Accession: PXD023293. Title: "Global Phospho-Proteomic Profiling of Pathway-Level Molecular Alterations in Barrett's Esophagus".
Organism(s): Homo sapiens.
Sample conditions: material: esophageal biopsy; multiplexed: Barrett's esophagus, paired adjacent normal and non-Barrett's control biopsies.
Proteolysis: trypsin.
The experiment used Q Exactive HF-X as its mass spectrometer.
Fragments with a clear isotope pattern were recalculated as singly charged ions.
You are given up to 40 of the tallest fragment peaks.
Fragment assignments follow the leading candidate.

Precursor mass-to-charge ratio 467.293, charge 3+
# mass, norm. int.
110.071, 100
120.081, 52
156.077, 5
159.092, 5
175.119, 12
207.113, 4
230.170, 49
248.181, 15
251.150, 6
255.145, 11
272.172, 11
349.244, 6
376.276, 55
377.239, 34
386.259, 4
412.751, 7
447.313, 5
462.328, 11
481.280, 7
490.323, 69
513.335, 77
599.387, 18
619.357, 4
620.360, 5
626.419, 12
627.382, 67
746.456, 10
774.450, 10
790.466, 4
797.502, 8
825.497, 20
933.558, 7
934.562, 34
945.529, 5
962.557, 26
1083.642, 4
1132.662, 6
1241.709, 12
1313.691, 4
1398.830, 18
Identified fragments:
immonium H 110.07
y2 513.34
b2 490.32
b3 627.38
y1 376.28
immonium F 120.08
whole tag 230.17
b1 377.24
a3 599.39
y3 626.42
a2 462.33
a4 746.46
b4 774.45
a1 349.24
IH internal 251.15
ID: [TMT6plex]-FIHFLHK[TMT6plex] (prob. 0.99)
Modifications: a TMT 6/10/11-plex tag on the N-terminus and a TMT 6/10/11-plex tag on K7 | Molecular formula: C64[13C]8H108N14[15N]2O12 | Explained intensity: 70% | Cleavages seen: 6 of 6 | Protein match: F-box only protein 50 (NCCRP1, Q6ZVX7) | Residues the ladder does not order: none